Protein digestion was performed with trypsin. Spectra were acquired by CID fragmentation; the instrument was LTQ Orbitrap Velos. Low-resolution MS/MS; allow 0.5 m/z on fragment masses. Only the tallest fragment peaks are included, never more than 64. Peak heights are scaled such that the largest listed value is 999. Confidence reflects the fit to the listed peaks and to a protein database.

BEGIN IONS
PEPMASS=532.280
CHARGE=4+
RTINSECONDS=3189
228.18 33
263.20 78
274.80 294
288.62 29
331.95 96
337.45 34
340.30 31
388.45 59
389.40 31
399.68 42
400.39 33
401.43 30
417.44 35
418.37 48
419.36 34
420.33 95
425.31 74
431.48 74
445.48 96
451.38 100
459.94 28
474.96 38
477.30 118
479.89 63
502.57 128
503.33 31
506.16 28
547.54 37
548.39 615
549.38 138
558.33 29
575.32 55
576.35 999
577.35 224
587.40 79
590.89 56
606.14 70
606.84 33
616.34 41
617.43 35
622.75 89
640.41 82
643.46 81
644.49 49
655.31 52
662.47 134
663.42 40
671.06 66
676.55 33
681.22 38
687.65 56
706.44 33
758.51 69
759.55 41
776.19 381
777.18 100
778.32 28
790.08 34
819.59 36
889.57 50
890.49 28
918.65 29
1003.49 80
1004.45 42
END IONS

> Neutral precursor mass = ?
2125.091 Da, from (m/z − 1.00728) × 4.

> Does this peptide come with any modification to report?
Yes. Present: an iTRAQ 8-plex tag on the N-terminus, oxidation on M7, carbamidomethylation on C9 and an iTRAQ 8-plex tag on K13.

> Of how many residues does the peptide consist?
A total of 13 residues.

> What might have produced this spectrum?
- [iTRAQ8plex]-DGVPLEM[Oxidation]EC[Carbamidomethyl]INPK[iTRAQ8plex] | 99%

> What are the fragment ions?
y_2^2 at 274.80, y_3^2 at 331.95, b_1 at 420.33, y_1 at 451.38, b_2 at 477.30, y_2 at 548.39, y_2 13C at 549.38, b_3-H2O at 558.33, b_3 at 576.35, b_3 13C at 577.35, y_3 at 662.47, y_3 13C at 663.42, y_8^2 at 671.06, y_10^2 at 776.19

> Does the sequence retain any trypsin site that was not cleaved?
There are none.

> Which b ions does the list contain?
b1, b2 and b3.